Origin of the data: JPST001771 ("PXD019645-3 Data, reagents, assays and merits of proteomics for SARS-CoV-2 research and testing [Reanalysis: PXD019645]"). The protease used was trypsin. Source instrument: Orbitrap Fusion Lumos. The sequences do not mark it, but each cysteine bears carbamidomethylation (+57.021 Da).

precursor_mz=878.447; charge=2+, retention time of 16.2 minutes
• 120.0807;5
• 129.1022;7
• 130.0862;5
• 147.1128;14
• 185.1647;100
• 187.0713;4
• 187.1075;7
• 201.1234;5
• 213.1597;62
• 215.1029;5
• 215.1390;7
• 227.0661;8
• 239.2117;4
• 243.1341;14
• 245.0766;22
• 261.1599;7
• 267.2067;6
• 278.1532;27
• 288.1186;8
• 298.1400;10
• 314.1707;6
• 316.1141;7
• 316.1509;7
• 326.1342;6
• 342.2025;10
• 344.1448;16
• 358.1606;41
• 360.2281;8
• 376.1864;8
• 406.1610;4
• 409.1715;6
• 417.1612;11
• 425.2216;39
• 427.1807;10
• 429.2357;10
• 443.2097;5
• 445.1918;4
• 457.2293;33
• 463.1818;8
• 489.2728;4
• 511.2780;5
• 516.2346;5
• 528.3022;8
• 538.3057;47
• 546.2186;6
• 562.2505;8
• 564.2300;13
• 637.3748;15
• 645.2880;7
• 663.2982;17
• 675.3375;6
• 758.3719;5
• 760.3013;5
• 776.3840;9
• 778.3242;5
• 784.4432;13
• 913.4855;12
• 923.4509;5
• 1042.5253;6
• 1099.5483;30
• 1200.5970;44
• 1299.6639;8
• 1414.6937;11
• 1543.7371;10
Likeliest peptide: VLEDVTGEEFVLFMK
P(correct): 0.99
PTMs: none; Formula: C81H126N16O25S; Monoisotopic mass: 1754.8801 Da; Backbone bonds with an ion: 13 of 14; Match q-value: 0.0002; Neutral mass: 1754.879 Da; Residues the ladder does not order: V1-L2
Peak labels: 185.1647 (a2), 213.1597 (b2), 538.3057 (y4), 1200.5970 (y10), 358.1606 (internal-LED), 425.2216 (y3), 457.2293 (b4), 1099.5483 (y9), 278.1532 (y2), 245.0766 (internal-ED), 344.1448 (internal-EDV), 637.3748 (y5), 147.1128 (y1), 243.1341 (internal-LE), 784.4432 (y6), 913.4855 (y7), 417.1612 (internal-TGEE), 1414.6937 (y12), 429.2357 (a4), 298.1400 (internal-DVT-H2O), 1543.7371 (y13), 342.2025 (b3), 360.2281 (internal-FVL), 1299.6639 (y11), 288.1186 (internal-TGE), 463.1818 (internal-GEEF), 227.0661 (internal-ED-H2O), 376.1864 (internal-EFV), 316.1509 (internal-DVT), 316.1141 (internal-GEE), 187.1075 (internal-DV-CO), 261.1599 (internal-LF), 215.1390 (internal-LE-CO), 129.1022 (y1-H2O), 1042.5253 (y8), 326.1342 (internal-EDV-H2O), 215.1029 (internal-DV), 201.1234 (internal-VT), 130.0862 (y1-NH3), 120.0807 (immonium F), 445.1918 (internal-EDVT), 406.1610 (internal-EEF), 187.0713 (internal-GE), 489.2728 (internal-EFVL)